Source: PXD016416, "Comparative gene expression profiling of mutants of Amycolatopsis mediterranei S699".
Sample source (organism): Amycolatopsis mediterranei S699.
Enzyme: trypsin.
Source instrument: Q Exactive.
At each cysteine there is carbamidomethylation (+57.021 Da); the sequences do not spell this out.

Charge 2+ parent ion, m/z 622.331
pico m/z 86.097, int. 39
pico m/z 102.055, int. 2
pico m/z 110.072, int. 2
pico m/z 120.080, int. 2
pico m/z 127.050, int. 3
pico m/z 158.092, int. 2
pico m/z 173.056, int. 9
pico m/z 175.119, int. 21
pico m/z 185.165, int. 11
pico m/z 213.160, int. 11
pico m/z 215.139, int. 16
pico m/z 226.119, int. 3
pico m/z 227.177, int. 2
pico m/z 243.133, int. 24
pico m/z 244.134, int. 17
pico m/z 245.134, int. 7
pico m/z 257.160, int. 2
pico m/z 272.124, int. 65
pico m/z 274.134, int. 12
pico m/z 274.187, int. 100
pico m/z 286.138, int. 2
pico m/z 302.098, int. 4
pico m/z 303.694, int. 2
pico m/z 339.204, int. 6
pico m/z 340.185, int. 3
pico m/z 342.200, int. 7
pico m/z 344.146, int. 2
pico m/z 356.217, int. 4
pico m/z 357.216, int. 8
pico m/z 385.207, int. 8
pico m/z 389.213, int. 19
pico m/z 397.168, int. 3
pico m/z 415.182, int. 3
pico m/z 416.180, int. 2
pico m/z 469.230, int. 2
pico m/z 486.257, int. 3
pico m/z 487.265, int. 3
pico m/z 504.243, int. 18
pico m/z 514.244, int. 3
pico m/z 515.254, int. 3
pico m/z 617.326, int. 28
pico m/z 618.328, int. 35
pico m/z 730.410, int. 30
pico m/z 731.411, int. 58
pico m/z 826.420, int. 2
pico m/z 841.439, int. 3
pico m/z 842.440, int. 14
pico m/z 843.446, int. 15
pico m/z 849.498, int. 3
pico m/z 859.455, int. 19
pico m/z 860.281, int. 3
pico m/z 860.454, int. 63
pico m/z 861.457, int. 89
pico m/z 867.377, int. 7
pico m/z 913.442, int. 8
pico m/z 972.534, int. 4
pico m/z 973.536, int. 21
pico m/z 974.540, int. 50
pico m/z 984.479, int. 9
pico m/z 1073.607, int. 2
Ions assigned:
175.119 → y1 +R
274.187 → y2 +V
389.213 → y3 +D
504.243 → y4 +D
617.326 → y5 +L
730.410 → y6 +L
859.455 → y7 +E
972.534 → y8 +L
173.056 → b2 +GD
272.124 → b3 +V
385.207 → b4 +L
514.244 → b5 +E
158.092 → y1-NH3
257.160 → y2-NH3
841.439 → y7-H2O
486.257 → a5
185.165 → internal-VL-CO
213.160 → internal-VL
215.139 → internal-LE-CO
227.177 → internal-LL
243.133 → internal-LE
342.200 → internal-VLE
344.146 → internal-LDD
356.217 → internal-LEL
86.097 → imm L/I
102.055 → imm E
Ranked matches:
- GDVLELLDDVR, 0.99
Theoretical neutral mass: 1242.6456 Da
Backbone bonds with an ion: 9 of 10
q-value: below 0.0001
Organism: Amycolatopsis mediterranei
Measured neutral mass: 1242.647 Da